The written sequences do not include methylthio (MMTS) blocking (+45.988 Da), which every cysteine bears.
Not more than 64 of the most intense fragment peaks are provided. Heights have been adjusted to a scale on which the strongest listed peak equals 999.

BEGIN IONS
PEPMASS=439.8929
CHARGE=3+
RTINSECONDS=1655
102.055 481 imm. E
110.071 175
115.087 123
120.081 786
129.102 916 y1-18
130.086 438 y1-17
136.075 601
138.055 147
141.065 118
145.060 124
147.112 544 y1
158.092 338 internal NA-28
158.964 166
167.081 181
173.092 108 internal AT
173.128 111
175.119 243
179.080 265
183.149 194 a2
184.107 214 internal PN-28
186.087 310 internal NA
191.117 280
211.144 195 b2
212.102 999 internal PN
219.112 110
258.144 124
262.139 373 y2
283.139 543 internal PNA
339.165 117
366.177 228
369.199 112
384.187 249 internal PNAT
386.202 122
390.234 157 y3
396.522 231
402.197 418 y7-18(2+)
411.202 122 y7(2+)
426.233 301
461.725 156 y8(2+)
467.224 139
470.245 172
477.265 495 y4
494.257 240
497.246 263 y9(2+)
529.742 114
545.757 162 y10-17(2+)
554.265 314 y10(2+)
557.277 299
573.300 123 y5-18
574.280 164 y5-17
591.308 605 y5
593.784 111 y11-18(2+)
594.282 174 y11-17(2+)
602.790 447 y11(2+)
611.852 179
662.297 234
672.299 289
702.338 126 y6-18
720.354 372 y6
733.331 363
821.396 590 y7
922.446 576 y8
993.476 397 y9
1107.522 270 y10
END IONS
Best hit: IPNATTENSKDK
Assignment confidence: 99%
Elemental formula: C54H92N16O22
Calculated mass: 1316.6572 Da
Precursor mass error: -0.3 ppm
Explained intensity: 64%
Bonds covered: 11 of 11
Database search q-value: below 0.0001
Protein match: Protein ECM21 (ECM21, P38167)
Position in protein: 1053-1064
Taxon: Saccharomyces cerevisiae
Observed mass: 1316.657 Da
Order taken from the database: none

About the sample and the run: This sample is of Saccharomyces cerevisiae origin. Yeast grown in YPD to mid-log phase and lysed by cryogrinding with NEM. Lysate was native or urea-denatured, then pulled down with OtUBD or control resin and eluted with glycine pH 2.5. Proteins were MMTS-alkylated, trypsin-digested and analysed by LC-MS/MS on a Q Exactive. Recorded for this sample: material: whole cell lysate, affinity pulldown eluate; medium: YPD; time: mid-exponential phase. Proteolysis was carried out with trypsin. The measurements were made on Q Exactive.